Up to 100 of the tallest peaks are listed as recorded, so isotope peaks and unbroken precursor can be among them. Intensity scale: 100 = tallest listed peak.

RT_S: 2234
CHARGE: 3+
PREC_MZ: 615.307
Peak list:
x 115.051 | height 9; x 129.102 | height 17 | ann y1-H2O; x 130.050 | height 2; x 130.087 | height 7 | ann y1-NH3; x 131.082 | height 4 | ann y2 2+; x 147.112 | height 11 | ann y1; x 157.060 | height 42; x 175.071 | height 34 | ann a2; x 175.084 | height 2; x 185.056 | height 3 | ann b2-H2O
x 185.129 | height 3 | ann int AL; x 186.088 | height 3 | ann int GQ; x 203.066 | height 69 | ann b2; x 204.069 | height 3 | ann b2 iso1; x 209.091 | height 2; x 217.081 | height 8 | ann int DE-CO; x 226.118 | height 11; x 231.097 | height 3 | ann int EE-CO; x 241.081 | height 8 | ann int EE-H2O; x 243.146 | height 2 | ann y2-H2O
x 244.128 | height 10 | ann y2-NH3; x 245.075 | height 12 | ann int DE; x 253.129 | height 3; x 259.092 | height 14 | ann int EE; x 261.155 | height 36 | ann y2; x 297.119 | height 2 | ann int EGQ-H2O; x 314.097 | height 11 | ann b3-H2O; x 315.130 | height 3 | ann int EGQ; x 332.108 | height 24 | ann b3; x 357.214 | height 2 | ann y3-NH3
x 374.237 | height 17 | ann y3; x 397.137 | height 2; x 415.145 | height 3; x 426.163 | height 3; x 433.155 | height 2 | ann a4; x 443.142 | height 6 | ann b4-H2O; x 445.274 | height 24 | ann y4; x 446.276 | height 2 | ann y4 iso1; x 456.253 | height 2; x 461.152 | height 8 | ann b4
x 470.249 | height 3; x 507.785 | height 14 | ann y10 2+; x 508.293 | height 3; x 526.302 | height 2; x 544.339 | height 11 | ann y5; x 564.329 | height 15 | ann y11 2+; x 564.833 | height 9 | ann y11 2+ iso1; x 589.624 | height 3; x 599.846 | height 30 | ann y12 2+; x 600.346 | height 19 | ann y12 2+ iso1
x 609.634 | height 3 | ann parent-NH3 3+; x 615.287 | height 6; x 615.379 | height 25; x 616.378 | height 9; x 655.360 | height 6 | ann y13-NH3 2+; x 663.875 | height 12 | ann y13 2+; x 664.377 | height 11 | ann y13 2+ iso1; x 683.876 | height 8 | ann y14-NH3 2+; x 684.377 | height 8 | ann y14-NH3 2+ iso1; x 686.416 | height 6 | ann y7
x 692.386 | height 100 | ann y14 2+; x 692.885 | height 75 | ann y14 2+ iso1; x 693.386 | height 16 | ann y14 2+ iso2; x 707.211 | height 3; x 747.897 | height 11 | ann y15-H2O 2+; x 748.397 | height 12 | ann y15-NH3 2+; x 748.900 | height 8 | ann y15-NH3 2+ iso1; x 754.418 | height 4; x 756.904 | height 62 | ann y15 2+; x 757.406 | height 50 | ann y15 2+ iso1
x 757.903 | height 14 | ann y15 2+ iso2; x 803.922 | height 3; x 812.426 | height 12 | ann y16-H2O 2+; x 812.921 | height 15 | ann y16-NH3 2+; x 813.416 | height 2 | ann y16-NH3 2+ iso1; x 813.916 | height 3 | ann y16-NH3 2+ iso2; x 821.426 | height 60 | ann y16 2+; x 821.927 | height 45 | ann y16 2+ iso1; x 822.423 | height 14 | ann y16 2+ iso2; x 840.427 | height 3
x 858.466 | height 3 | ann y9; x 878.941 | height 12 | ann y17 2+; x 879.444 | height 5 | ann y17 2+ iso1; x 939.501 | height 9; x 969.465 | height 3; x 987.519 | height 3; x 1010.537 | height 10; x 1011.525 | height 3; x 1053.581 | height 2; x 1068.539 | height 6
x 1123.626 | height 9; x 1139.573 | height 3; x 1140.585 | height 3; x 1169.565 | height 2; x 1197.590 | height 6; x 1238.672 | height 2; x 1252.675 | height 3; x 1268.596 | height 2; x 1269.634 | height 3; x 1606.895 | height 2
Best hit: SDEEGQALRGDAAVALNK (0.99)
Source protein: Ras-related protein Rab-17 (RAB17, Q9H0T7)
Location: 184-201
Organism: Homo sapiens
Order not shown by the fragments: G10-D11

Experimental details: This sample is of Homo sapiens origin. The protease here was trypsin. The fragments were produced by HCD.